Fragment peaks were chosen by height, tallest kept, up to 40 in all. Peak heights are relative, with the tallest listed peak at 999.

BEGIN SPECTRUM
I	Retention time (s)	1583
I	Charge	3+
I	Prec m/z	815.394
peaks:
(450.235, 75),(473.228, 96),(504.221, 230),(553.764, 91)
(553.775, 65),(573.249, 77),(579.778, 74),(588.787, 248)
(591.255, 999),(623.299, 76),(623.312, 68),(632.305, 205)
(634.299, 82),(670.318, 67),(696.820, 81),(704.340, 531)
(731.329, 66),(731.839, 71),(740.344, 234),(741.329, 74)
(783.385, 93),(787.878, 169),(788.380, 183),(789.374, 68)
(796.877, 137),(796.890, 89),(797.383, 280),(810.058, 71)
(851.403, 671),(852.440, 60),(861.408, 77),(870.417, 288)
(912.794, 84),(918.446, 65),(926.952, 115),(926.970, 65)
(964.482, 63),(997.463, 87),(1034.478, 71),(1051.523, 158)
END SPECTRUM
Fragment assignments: 504.221 [y4] | 591.255 [y5] | 704.340 [y6] | 851.403 [y7] | 964.482 [y8] | 1051.523 [y9] | 634.299 [y11++] | 553.764 [b11++] | 797.383 [b16++] | 573.249 [y5-H2O] | 1034.478 [y9-NH3] | 696.820 [y13-NH3++] | 731.839 [b15-H2O++] | 788.380 [b16-H2O++] | 918.446 [b18-H2O++]
Top candidate: KYTPSNESGAAASESLFISNHAY
Chance of being right: 0.90
Lower-ranked matches: none found
Mods: none | Intensity explained: 57% | Bond coverage: 8 of 22 | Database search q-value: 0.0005 | From protein: Fructose-bisphosphate aldolase (Aldoart2, A6ZI47) | Protein's organism: Mus musculus | Precursor neutral mass: 2443.160 Da | Stretches of unproven order: K1-A11, S13-E14, N20-Y23

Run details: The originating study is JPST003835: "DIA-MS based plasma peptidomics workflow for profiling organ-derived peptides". This sample is of Mus musculus origin. Recorded for this sample: material: muscle; extract: endogenous peptide extract. Undigested sample; no protease applied. Measurements were performed with timsTOF HT as the instrument.